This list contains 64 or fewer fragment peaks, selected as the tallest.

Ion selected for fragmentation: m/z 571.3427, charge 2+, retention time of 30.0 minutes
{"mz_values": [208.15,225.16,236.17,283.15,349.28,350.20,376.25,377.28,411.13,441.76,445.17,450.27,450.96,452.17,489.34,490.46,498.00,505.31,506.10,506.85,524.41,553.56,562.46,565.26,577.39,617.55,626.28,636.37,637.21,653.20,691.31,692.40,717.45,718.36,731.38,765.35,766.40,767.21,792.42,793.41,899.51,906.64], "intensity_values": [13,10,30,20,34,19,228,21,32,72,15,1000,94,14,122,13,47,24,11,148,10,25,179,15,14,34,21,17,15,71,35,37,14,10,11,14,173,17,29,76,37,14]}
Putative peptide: (ac)-SLPANQIK(tmt) (very strong)
PTMs: acetylation on the N-terminus and a TMT 6/10/11-plex tag on K8
Elemental formula: C48[13C]4H89N12[15N]O15
Calculated monoisotopic mass: 1140.6706 Da
Precursor error: +0.2 ppm
Intensity explained: 73%
Bond coverage: 6 of 7
Source protein: Potassium channel tetramerisation domain containing 14 (Kctd14, A0A0U1RNG7)
Precursor neutral mass: 1140.671 Da
Assigned peaks:
y1	376.25
y1 iso1	377.28
b4	411.13
y6++	450.27
y2	489.34
y2 iso1	490.46
y7++	506.85
prec-H2O++	562.46
y3	617.55
b6	653.20
b7	766.40
b7 iso1	767.21
y6	899.51

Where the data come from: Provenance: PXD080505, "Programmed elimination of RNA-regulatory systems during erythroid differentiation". Species listed for the study: Homo sapiens and Mus musculus. The digesting enzyme was trypsin. The data were collected using CID fragmentation. Low-resolution MS/MS; allow 0.5 m/z on fragment masses.